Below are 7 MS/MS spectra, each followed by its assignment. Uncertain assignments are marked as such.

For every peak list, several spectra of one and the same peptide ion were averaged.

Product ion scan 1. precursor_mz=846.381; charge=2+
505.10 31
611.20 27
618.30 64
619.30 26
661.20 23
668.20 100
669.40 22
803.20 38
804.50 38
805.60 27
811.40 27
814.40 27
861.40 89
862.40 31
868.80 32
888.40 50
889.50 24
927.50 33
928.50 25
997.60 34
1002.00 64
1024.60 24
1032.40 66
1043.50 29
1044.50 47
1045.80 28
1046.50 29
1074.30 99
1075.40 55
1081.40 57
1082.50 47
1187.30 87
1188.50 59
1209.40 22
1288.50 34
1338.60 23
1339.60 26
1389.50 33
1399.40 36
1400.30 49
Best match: Q(-17.03)LEEQGYGWLTEQQ
Confidence: confident, 99%
Competing matches: n/a
Theoretical neutral mass: 1690.7475 Da
Share of listed intensity explained: 60%
Peaks accounted for:
505.10 31 y4
611.20 27 b5
618.30 64 y5
619.30 26 y5 13C
661.20 23 ?
668.20 100 b6
669.40 22 ?
803.20 38 ?
804.50 38 y6
805.60 27 ?
811.40 27 ?
814.40 27 b7-NH3
861.40 89 y7
862.40 31 y7 13C
868.80 32 ?
888.40 50 b8
889.50 24 b8 13C
927.50 33 ?
928.50 25 ?
997.60 34 ?
1002.00 64 ?
1024.60 24 y8
1032.40 66 ?
1043.50 29 ?
1044.50 47 ?
1045.80 28 ?
1046.50 29 ?
1074.30 99 b9
1075.40 55 b9 13C
1081.40 57 y9
1082.50 47 y9 13C
1187.30 87 b10
1188.50 59 b10 13C
1209.40 22 y10
1288.50 34 b11
1338.60 23 y11
1339.60 26 ?
1389.50 33 ?
1399.40 36 ?
1400.30 49 ?

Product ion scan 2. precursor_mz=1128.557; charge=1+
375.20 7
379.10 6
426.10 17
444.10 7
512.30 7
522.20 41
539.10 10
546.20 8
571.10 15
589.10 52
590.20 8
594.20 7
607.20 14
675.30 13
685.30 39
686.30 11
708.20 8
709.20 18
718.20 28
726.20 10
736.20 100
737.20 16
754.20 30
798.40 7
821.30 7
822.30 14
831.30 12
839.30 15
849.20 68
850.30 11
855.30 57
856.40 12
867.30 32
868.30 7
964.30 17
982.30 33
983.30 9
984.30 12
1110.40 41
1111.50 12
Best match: SGEGLYFIDK
Confidence: confident, 99%
Competing matches: n/a
Theoretical neutral mass: 1127.5499 Da
Share of listed intensity explained: 80%
Peaks accounted for:
375.20 7 ?
379.10 6 ?
426.10 17 b5-H2O
444.10 7 b5
512.30 7 ?
522.20 41 y4
539.10 10 ?
546.20 8 ?
571.10 15 ?
589.10 52 b6-H2O
590.20 8 b6-H2O 13C
594.20 7 ?
607.20 14 b6
675.30 13 ?
685.30 39 y5
686.30 11 y5 13C
708.20 8 ?
709.20 18 ?
718.20 28 ?
726.20 10 a7
736.20 100 b7-H2O
737.20 16 b7-H2O 13C
754.20 30 b7
798.40 7 y6
821.30 7 ?
822.30 14 ?
831.30 12 ?
839.30 15 a8
849.20 68 b8-H2O
850.30 11 b8-H2O 13C
855.30 57 y7
856.40 12 y7 13C
867.30 32 b8
868.30 7 b8 13C
964.30 17 b9-H2O
982.30 33 b9
983.30 9 b9 13C
984.30 12 y8
1110.40 41 p-H2O
1111.50 12 ?

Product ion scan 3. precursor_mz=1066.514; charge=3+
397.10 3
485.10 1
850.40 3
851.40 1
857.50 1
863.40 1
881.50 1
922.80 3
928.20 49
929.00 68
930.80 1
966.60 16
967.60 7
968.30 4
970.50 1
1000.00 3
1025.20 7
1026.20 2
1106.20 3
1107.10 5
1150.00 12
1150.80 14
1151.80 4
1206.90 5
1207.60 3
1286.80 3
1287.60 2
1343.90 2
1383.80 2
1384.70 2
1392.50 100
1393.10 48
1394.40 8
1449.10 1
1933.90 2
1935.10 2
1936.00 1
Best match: SLTIPNC(+57.02)ISYDPAYAYEVAVIMHDGLER
Confidence: fairly confident, 90%
Competing matches: n/a
Theoretical neutral mass: 3196.5209 Da
Share of listed intensity explained: 41%
Peaks accounted for:
397.10 3 b4-H2O
485.10 1 ?
850.40 3 ?
851.40 1 ?
857.50 1 ?
863.40 1 ?
881.50 1 ?
922.80 3 ?
928.20 49 ?
929.00 68 ?
930.80 1 ?
966.60 16 y25³⁺
967.60 7 ?
968.30 4 b9-H2O
970.50 1 y8
1000.00 3 y26³⁺
1025.20 7 y18²⁺
1026.20 2 ?
1106.20 3 ?
1107.10 5 ?
1150.00 12 y20²⁺
1150.80 14 ?
1151.80 4 ?
1206.90 5 y21²⁺
1207.60 3 ?
1286.80 3 y22²⁺
1287.60 2 ?
1343.90 2 y23²⁺
1383.80 2 ?
1384.70 2 ?
1392.50 100 y24²⁺
1393.10 48 ?
1394.40 8 ?
1449.10 1 ?
1933.90 2 y17
1935.10 2 y17 13C
1936.00 1 ?

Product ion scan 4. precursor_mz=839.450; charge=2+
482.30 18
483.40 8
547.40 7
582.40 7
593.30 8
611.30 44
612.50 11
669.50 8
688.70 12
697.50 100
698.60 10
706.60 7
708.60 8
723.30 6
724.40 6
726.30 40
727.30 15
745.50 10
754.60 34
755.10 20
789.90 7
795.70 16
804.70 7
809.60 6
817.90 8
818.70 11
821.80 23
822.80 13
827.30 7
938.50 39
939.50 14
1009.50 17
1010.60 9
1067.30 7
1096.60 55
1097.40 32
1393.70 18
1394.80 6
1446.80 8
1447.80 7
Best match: VANPSLSAVLDEHLGR
Confidence: confident, 99%
Competing matches: n/a
Theoretical neutral mass: 1676.8846 Da
Share of listed intensity explained: 73%
Peaks accounted for:
482.30 18 y4
483.40 8 ?
547.40 7 ?
582.40 7 b6
593.30 8 y5-H2O
611.30 44 y5
612.50 11 ?
669.50 8 b7
688.70 12 ?
697.50 100 y13²⁺
698.60 10 ?
706.60 7 ?
708.60 8 ?
723.30 6 b8-NH3
724.40 6 ?
726.30 40 y6
727.30 15 y6 13C
745.50 10 y14-H2O²⁺
754.60 34 y14²⁺
755.10 20 ?
789.90 7 y15²⁺
795.70 16 ?
804.70 7 ?
809.60 6 ?
817.90 8 ?
818.70 11 ?
821.80 23 ?
822.80 13 ?
827.30 7 ?
938.50 39 y8
939.50 14 y8 13C
1009.50 17 y9
1010.60 9 y9 13C
1067.30 7 ?
1096.60 55 y10
1097.40 32 y10 13C
1393.70 18 y13
1394.80 6 y13 13C
1446.80 8 b14
1447.80 7 b14 13C

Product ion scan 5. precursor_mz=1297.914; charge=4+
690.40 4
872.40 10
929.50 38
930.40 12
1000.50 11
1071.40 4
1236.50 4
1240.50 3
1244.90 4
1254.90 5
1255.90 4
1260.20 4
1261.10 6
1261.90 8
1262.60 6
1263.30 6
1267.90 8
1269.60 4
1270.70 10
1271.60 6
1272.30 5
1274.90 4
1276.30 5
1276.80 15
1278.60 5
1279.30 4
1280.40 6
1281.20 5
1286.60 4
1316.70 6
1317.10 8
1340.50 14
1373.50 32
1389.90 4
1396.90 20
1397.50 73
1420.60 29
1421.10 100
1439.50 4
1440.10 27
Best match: (+42.01)-SITKDQIIEAVAAMSVMDVVELISAMEEKFGVSAAAAVAVAAGPVEAAEEK
Confidence: tentative, 60%
Competing matches: n/a
Peaks accounted for:
690.40 4 ?
872.40 10 y8
929.50 38 y9
930.40 12 y9 13C
1000.50 11 y10
1071.40 4 y11
1236.50 4 ?
1240.50 3 b11
1244.90 4 ?
1254.90 5 ?
1255.90 4 ?
1260.20 4 ?
1261.10 6 ?
1261.90 8 ?
1262.60 6 ?
1263.30 6 ?
1267.90 8 ?
1269.60 4 ?
1270.70 10 ?
1271.60 6 ?
1272.30 5 ?
1274.90 4 ?
1276.30 5 ?
1276.80 15 ?
1278.60 5 ?
1279.30 4 ?
1280.40 6 ?
1281.20 5 ?
1286.60 4 ?
1316.70 6 ?
1317.10 8 y40³⁺ or b38³⁺
1340.50 14 y14 or b39³⁺
1373.50 32 b40³⁺
1389.90 4 ?
1396.90 20 ?
1397.50 73 b41³⁺
1420.60 29 ?
1421.10 100 b42³⁺
1439.50 4 ?
1440.10 27 b43³⁺

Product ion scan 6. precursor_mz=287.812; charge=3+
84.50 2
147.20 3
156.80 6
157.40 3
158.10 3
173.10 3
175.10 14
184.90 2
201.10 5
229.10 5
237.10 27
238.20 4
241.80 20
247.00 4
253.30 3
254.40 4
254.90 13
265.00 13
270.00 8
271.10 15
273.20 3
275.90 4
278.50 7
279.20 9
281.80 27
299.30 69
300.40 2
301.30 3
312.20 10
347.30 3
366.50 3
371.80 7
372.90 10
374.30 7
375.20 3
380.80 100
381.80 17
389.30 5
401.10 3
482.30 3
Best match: TYDGIHR
Confidence: confident, 99%
Competing matches: n/a
Theoretical neutral mass: 860.4141 Da
Share of listed intensity explained: 62%
Peaks accounted for:
84.50 2 ?
147.20 3 ?
156.80 6 ?
157.40 3 ?
158.10 3 ?
173.10 3 ?
175.10 14 y1
184.90 2 ?
201.10 5 ?
229.10 5 ?
237.10 27 a2
238.20 4 ?
241.80 20 y4²⁺
247.00 4 ?
253.30 3 ?
254.40 4 ?
254.90 13 ?
265.00 13 b2
270.00 8 ?
271.10 15 ?
273.20 3 ?
275.90 4 ?
278.50 7 ?
279.20 9 ?
281.80 27 p-H2O³⁺
299.30 69 y5²⁺
300.40 2 ?
301.30 3 ?
312.20 10 y2
347.30 3 ?
366.50 3 ?
371.80 7 ?
372.90 10 ?
374.30 7 ?
375.20 3 ?
380.80 100 y6²⁺
381.80 17 ?
389.30 5 ?
401.10 3 ?
482.30 3 y4

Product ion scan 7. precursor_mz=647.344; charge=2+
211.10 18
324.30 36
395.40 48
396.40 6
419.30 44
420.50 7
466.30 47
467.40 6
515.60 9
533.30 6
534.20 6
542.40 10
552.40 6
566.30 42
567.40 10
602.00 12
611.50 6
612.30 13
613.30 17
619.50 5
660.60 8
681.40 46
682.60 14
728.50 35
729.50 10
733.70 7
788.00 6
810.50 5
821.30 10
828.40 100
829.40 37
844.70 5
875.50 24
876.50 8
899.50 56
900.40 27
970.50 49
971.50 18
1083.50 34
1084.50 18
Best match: Q(-17.03)VIAANPGDQVAK
Confidence: fairly confident, 90%
Competing matches: n/a
Theoretical neutral mass: 1292.6725 Da
Share of listed intensity explained: 60%
Peaks accounted for:
211.10 18 b2
324.30 36 b3
395.40 48 b4
396.40 6 b4 13C
419.30 44 ?
420.50 7 ?
466.30 47 b5
467.40 6 b5 13C
515.60 9 ?
533.30 6 y11-H2O²⁺
534.20 6 ?
542.40 10 y11²⁺ or y5-H2O
552.40 6 a6
566.30 42 ?
567.40 10 ?
602.00 12 ?
611.50 6 ?
612.30 13 ?
613.30 17 ?
619.50 5 ?
660.60 8 ?
681.40 46 ?
682.60 14 ?
728.50 35 ?
729.50 10 ?
733.70 7 ?
788.00 6 ?
810.50 5 y8-H2O
821.30 10 ?
828.40 100 y8
829.40 37 y8 13C
844.70 5 ?
875.50 24 ?
876.50 8 ?
899.50 56 y9
900.40 27 y9 13C
970.50 49 y10
971.50 18 y10 13C
1083.50 34 y11
1084.50 18 y11 13C

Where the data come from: The sample material stems from Escherichia coli. Fragmentation used: CID. Fragment masses are of low resolution, good to about 0.5 m/z.